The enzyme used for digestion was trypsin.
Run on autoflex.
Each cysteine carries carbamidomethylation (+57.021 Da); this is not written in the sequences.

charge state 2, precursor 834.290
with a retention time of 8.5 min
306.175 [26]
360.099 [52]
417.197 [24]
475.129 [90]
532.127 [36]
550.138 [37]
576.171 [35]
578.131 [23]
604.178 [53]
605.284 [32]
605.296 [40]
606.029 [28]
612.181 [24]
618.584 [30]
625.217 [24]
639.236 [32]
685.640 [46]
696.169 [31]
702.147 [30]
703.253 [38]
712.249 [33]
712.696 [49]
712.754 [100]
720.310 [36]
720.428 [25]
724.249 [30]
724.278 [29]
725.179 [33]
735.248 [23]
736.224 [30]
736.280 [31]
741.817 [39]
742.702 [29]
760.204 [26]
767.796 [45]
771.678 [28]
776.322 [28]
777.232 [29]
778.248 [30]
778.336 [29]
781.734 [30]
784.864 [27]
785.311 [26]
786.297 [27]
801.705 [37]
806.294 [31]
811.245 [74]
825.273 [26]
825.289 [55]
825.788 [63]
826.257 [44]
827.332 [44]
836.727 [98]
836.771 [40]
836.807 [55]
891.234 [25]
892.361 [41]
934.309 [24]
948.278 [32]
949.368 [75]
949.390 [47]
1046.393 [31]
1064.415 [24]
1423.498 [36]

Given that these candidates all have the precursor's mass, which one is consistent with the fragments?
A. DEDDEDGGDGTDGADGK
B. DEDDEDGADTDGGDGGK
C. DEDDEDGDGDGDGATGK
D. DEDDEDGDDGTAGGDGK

C
Ion types: b and y; matched: 10 for A, 8 for B, 12 for C and 10 for D.

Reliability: near certain, 99%
Ion assignments:
- b3, 360.099
- b4, 475.129
- a5, 576.171
- b5, 604.178
- y7, 605.284
- y15-H2O²⁺, 703.253
- y15²⁺, 712.249
- y8, 720.310
- p-H2O²⁺, 825.289
- p-NH3²⁺, 825.788
- b8, 891.234
- y10, 892.361
- b9, 948.278
- y11, 949.390
- y12-H2O, 1046.393
- y12, 1064.415
- y15, 1423.498